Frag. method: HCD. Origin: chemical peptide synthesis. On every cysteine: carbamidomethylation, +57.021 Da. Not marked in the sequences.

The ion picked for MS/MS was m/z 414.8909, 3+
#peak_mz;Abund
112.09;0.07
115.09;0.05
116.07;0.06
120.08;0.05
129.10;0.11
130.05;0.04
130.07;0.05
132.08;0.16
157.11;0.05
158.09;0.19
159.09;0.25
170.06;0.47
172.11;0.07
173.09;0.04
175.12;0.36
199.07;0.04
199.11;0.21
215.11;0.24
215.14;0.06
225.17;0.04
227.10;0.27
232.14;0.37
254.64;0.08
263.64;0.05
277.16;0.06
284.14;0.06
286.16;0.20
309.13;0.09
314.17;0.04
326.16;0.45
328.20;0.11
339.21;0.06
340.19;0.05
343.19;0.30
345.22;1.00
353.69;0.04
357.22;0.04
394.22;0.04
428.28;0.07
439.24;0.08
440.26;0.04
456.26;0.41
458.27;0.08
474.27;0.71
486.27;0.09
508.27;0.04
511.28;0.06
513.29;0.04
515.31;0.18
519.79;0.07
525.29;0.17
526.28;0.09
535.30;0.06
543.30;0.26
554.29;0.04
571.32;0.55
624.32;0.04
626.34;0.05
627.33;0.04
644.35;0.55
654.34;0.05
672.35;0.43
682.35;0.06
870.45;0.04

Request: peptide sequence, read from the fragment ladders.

A precursor at m/z 414.8909 with charge 3+ means a neutral mass of 1241.651 Da.

From a start of water plus a proton (19.018), the y ions read from the C-terminal end:
y1 175.12: +156.10 = R
y2 232.14: +57.02 = G
y3 345.22: +113.08 = L/I
y4 474.27: +129.05 = E
y5 571.32: +97.05 = P
Beyond the last y ion, up to the whole peptide (MH+): 671.34 = a gap, left open

Series: b; read from: N-terminus; start: a proton (1.007):
b2 343.19: +342.18 = a gap that could be R + W
b4 543.30: +200.11 = a gap that could be L/I + S, or T + V
b5 672.35: +129.05 = E

That gives (342.18 Da)(200.11 Da)EPELGR; these steps do not settle the rest. Any L could be I.

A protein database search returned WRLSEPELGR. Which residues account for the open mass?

WR weighs 342.180, for the gap of 342.18.
LS weighs 200.116, for the gap of 200.11.
Peptide mass: 1241.652 Da (calculated).

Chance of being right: 0.99
Assigned peaks: 112.09 -> imm. R-NH3, 157.11 -> y1-H2O, 158.09 -> y1-NH3, 159.09 -> imm. W, 175.12 -> y1, 199.11 -> EP-CO internal, 215.11 -> y2-NH3, 227.10 -> EP internal, 232.14 -> y2, 263.64 -> b4-NH3^2, 277.16 -> y5-H2O^2, 286.16 -> y5^2, 326.16 -> b2-NH3, 328.20 -> y3-NH3, 339.21 -> RLS-H2O internal, 340.19 -> PEL internal, 343.19 -> b2, 345.22 -> y3, 357.22 -> RLS internal, 428.28 -> a3, 439.24 -> b3-NH3, 456.26 -> y4-H2O, 474.27 -> y4, 486.27 -> RLSE internal, 515.31 -> a4, 519.79 -> y9-H2O^2, 525.29 -> b4-H2O, 543.30 -> b4, 554.29 -> y5-NH3, 571.32 -> y5, 644.35 -> a5, 654.34 -> b5-H2O, 672.35 -> b5, 682.35 -> y6-H2O